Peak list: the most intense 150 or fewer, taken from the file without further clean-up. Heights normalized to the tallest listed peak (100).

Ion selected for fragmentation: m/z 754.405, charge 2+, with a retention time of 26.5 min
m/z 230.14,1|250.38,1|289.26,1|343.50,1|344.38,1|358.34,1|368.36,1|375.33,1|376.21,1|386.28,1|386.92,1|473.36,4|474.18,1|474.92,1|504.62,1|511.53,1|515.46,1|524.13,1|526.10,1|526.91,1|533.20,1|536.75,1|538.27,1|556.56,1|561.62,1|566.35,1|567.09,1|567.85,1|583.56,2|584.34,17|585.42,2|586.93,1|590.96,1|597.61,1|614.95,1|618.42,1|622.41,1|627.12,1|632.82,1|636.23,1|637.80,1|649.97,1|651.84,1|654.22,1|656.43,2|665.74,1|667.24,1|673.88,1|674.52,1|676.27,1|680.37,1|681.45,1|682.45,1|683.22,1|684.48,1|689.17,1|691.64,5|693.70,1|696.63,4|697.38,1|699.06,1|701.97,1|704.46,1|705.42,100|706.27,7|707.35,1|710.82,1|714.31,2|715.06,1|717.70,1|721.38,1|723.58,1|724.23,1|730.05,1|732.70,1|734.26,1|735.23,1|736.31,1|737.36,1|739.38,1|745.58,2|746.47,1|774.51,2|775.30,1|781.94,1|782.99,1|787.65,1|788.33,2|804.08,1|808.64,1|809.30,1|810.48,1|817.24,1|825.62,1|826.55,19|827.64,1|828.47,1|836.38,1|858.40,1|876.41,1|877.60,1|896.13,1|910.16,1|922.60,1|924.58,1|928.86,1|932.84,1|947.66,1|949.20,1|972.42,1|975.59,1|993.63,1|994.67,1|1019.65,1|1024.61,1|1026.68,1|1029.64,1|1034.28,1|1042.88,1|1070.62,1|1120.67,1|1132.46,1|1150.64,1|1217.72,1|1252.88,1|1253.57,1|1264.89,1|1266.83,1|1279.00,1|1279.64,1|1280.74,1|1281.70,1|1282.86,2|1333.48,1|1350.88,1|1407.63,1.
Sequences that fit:
* [TMT6plex]-RES[Phospho]PPAGQK[TMT6plex] [weak, 60%]
Precursor neutral mass: 1506.795 Da
Matched peaks: y6 826.55, b3-H3PO4 584.34, p-H3PO4++ 705.42, p-H2O++ 745.58, b3-H3PO4 M+1 585.42, y6 M+1 827.64

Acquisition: Biological source: Mus musculus. Recorded for this sample: material: striatum; treatment: L-DOPA; extract: phosphopeptide enrichment (Fe-NTA). Digestion enzyme: trypsin. The fragmentation method was CID, and the measurements were made on Orbitrap Fusion. Fragment m/z values are accurate only to about 0.5.